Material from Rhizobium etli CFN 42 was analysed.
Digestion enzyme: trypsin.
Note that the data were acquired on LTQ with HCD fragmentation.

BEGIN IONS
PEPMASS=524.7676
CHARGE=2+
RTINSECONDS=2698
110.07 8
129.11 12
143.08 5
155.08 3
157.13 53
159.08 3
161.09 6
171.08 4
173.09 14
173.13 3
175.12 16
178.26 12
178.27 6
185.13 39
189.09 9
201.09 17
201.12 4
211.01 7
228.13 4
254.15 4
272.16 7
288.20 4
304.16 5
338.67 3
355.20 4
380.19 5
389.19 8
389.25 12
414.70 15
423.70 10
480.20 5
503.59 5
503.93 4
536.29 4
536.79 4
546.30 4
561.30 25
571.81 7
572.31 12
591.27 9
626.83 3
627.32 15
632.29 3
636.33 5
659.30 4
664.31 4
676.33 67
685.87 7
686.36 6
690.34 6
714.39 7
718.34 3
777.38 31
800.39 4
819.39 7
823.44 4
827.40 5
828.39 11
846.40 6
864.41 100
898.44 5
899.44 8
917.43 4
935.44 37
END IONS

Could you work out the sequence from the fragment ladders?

Taking the precursor at m/z 524.7676 with its charge of 2+, we get a neutral mass of 1047.521 Da.

Here is the y series, read from the C-terminus and starting from water plus a proton (19.018):
y1 175.12: +156.10 = R
y2 288.20: +113.08 = L/I
y3 389.25: +101.05 = T
y5 561.30: +172.05 = perhaps D + G (order unknown)
y6 676.33: +115.03 = possibly D
y7 777.38: +101.05 = T
y8 864.41: +87.03 = S
y9 935.44: +71.03 = A
From the last y ion to the whole peptide (MH+): 113.09 = L/I

We read the b series from the N-terminus, starting from a proton (1.007):
b2 185.13: +184.12 = perhaps A + L/I (order unknown)
b3 272.16: +87.03 = S

What the steps support is LAST(115.03 Da)(172.05 Da)TLR; they leave the rest open. L = Leu or Ile.

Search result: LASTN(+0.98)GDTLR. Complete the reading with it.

N(+0.98) accounts for the 115.03 gap (calc. 115.027).
GD accounts for the 172.05 gap (calc. 172.048).
Calculated mass 1047.520 Da; observed 1047.521 Da.

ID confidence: 0.99
Ions assigned: 175.12 is y1+, 288.20 is y2+, 389.25 is y3+, 561.30 is y5+, 676.33 is y6+, 338.67 is y6++, 777.38 is y7+, 389.19 is y7++, 864.41 is y8+, 935.44 is y9+, 185.13 is b2+, 272.16 is b3+, 659.30 is y6-NH3+, 380.19 is y7-H2O++, 846.40 is y8-H2O+, 423.70 is y8-H2O++, 917.43 is y9-H2O+, 254.15 is b3-H2O+, 355.20 is b4-H2O+, 157.13 is a2+, 159.08 is internal AS, 161.09 is internal ST-CO, 171.08 is internal ST-H2O, 189.09 is internal ST